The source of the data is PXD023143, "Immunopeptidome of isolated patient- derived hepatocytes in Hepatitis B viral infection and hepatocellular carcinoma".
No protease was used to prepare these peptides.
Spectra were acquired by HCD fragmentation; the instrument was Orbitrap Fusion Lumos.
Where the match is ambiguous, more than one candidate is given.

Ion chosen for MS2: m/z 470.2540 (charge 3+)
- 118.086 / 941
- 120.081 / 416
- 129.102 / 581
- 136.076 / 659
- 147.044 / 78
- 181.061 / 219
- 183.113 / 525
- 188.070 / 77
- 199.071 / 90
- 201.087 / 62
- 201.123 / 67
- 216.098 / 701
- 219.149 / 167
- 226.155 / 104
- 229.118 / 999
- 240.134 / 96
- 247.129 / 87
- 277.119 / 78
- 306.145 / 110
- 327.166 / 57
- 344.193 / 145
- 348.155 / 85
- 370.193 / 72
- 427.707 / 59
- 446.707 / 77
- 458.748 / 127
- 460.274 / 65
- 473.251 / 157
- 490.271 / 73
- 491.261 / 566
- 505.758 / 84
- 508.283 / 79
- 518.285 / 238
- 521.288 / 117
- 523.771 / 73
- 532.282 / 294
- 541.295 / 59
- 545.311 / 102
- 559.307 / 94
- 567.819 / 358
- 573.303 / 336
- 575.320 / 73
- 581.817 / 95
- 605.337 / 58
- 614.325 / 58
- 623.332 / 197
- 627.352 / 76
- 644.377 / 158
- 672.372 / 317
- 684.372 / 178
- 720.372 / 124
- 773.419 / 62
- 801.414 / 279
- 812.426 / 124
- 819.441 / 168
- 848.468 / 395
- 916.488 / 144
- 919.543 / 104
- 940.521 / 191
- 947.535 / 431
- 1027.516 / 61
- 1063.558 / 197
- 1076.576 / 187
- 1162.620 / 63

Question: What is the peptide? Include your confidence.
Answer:
- SQKFPKAEFVEV, 99%

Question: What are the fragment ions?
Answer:
| m/z | ion |
|---|---|
| 118.086 | y1 |
| 120.081 | imm(F) |
| 199.071 | b2-NH3 |
| 201.087 | internal-AE |
| 216.098 | b2 |
| 226.155 | internal-PK |
| 229.118 | y2-H2O |
| 247.129 | y2 |
| 277.119 | internal-EF |
| 327.166 | b3-NH3 |
| 344.193 | b3 |
| 348.155 | internal-AEF |
| 458.748 | b8++ |
| 473.251 | b4-H2O |
| 491.261 | b4 |
| 523.771 | b9-NH3++ |
| 532.282 | b9++ |
| 573.303 | b10-NH3++ |
| 581.817 | b10++ |
| 672.372 | internal-PKAEFV |
| 916.488 | b8 |
| 1063.558 | b9 |
| 1162.620 | b10 |